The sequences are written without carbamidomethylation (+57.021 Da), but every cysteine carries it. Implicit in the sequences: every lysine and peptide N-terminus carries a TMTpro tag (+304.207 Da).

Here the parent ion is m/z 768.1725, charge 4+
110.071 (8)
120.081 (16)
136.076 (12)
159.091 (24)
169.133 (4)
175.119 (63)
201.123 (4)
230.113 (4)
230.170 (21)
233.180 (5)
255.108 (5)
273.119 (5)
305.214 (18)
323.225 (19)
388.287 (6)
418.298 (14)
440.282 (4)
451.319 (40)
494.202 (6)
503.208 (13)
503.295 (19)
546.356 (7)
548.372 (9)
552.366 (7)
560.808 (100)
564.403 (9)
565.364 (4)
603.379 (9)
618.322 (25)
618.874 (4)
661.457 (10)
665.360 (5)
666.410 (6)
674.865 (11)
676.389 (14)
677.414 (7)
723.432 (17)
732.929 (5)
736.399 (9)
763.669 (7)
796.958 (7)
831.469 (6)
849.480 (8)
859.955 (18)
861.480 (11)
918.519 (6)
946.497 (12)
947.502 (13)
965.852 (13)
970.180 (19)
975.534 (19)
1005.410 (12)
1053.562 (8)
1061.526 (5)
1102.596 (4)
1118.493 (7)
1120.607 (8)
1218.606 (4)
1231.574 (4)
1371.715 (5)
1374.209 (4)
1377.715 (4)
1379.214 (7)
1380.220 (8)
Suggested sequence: LQEKEDLQELN[+0.9840]DRLAVYIDR, 0.99
Precursor mass error: -1.0 ppm; Protein match: Prelamin-A/C (LMNA, P02545); Protein positions: 29-48; Protein's organism: Homo sapiens; Order taken from the database: E3-E5, V16-D19
Fragment ions: {"y1": 175.119, "y5": 665.360, "y6": 736.399, "y7": 849.480, "y8++": 503.295, "y9": 1120.607, "y9++": 560.808, "y10++": 618.322, "y11++": 674.865, "y14++": 859.955, "b1": 418.298, "b2": 546.356, "b5++": 618.874, "b6++": 676.389, "b7++": 732.929, "b8++": 796.958, "b9++": 861.480, "b11++": 975.534, "b19+++": 965.852, "y2-NH3": 273.119, "y7-H2O": 831.469, "y9-H2O": 1102.596, "y10-NH3": 1218.606, "p-H2O++++": 763.669, "Imm-Y": 136.076, "intact tag": 305.214}

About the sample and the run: The biological material was derived from Homo sapiens. enzyme=trypsin. Instrument used: Orbitrap Exploris 480. Fragmentation used: HCD.